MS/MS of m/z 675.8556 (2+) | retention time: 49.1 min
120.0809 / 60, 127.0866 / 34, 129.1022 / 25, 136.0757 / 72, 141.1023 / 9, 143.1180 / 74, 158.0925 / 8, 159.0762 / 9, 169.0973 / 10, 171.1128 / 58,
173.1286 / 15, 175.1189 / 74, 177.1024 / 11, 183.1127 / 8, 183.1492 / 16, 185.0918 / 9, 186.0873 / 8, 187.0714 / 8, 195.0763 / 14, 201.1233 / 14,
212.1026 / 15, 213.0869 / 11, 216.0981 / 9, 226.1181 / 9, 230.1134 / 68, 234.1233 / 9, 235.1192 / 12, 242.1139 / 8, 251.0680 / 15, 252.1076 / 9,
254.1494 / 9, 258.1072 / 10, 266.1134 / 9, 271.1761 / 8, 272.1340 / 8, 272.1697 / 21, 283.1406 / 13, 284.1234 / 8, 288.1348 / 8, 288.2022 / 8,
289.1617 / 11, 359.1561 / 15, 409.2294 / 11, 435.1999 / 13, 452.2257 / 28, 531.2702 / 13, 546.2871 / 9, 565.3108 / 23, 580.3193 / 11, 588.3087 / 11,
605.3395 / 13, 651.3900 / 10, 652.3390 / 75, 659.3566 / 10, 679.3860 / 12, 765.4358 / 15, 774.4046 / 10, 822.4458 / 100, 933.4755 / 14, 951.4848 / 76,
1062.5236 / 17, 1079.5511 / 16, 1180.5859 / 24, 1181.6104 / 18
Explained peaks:
- y1, 175.12
- y2, 289.16
- y3, 452.23
- y4, 565.31
- y5, 652.34
- y6, 765.44
- y7, 822.45
- y8, 951.48
- y9, 1079.55
- y10, 1180.59
- b2, 171.11
- y1-NH3, 158.09
- y2-NH3, 272.13
- y3-NH3, 435.20
- y8-H2O, 933.48
- y9-NH3, 1062.52
- y9-H2O^2, 531.27
- b3-H2O, 254.15
- a2, 143.12
- int. EG-CO, 159.08
- int. VT-CO, 173.13
- int. VT-H2O, 183.11
- int. EG, 187.07
- int. VT, 201.12
- int. TQ-H2O, 212.10
- int. TQ, 230.11
- int. QE, 258.11
- int. TQE, 359.16
- Y immonium, 136.08
Putative peptide: AVTQEGLSIYNR 99%
Modifications: none
Intensity explained: 65%
Backbone bonds with an ion: 10 of 11
Order not shown by the fragments: A1-V2

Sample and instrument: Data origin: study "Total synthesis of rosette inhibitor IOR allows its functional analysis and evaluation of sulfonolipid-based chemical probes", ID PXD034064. The protein sample was treated with trypsin for digestion.